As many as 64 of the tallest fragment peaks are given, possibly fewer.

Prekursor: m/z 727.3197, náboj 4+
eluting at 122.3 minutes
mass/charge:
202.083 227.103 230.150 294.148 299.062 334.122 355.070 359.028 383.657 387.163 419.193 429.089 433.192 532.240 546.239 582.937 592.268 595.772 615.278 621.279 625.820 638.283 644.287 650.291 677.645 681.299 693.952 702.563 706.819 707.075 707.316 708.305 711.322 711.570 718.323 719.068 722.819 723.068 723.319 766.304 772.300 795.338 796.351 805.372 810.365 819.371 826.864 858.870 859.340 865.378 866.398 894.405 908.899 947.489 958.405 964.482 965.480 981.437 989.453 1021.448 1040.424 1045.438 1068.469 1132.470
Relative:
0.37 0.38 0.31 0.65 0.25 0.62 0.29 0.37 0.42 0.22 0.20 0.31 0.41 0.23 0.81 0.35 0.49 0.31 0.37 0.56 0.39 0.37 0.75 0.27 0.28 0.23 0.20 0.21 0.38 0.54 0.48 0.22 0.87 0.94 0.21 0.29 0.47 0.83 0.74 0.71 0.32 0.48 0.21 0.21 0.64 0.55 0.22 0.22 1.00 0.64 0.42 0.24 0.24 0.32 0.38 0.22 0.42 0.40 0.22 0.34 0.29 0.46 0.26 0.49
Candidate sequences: {"NSGQIEVVPEVSVSSSHSSVSSC[Methylthio]LEM[Oxidation]K + a calcium ion in place of two protons (+37.947 Da) (site open)": 0.40}
Precursor neutral mass: 2905.250 Da
Peak assignments: 859.340: y7; 711.570: precursor-CH4SO⁴⁺ isotope; 711.322: precursor-CH4SO⁴⁺; 723.068: precursor-NH3⁴⁺; 723.319: precursor-NH3⁴⁺ isotope; 766.304: b7; 294.148: y2; 865.378: b8; 621.279: y5-CH4SO; 1132.470: y10; 795.338: y7-CH4SO; 722.819: precursor-H2O⁴⁺; 1045.438: y9; 981.437: y9-CH4SO; 958.405: y8; 202.083: b2; 1021.448: y19²⁺; 772.300: y6; 230.150: y2-CH4SO; 1068.469: y10-CH4SO; 894.405: y8-CH4SO; 681.299: y19³⁺; 708.305: y6-CH4SO; 989.453: y19-CH4SO²⁺; 387.163: b4; 826.864: y16-CH4SO²⁺; 858.870: y16²⁺

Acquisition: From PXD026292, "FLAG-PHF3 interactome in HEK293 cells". Taxon: Homo sapiens. Recorded for this sample: strain: HEK293T; material: cells (anti-FLAG immunoprecipitate); time: 48 h after transfection. The proteins had been digested by trypsin. Mass spectrometer Q Exactive, fragmentation HCD.